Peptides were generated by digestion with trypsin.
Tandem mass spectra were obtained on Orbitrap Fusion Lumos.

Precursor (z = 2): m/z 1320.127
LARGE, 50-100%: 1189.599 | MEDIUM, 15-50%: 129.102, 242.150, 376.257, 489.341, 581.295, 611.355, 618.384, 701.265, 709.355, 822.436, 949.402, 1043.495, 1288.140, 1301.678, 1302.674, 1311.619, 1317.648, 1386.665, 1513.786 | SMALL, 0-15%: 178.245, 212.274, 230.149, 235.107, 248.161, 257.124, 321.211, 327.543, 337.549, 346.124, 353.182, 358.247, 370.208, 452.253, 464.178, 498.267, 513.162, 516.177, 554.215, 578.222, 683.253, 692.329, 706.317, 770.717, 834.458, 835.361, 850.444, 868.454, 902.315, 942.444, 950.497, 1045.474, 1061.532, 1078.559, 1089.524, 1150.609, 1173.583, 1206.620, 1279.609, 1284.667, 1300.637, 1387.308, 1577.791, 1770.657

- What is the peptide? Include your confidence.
  YANDNKENIM(+15.99)LQPEETDEIKTK
Confidence: 99%

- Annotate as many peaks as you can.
  1189.599 → y_10
129.102 → y_1-H2O
1288.140 → precursor-CH4SO^2
701.265 → int PEETDE
489.341 → y_4
618.384 → y_5
1386.665 → b_12-CH4SO
376.257 → y_3
949.402 → b_8
1513.786 → y_13-CH4SO
1311.619 → precursor-NH3^2
1317.648 → y_11
1300.637 → y_11-NH3
834.458 → y_7
248.161 → y_2
578.222 → b_5
706.317 → b_6
835.361 → b_7
230.149 → y_2-H2O
346.124 → int ETD
358.247 → y_3-H2O
235.107 → b_2
464.178 → b_4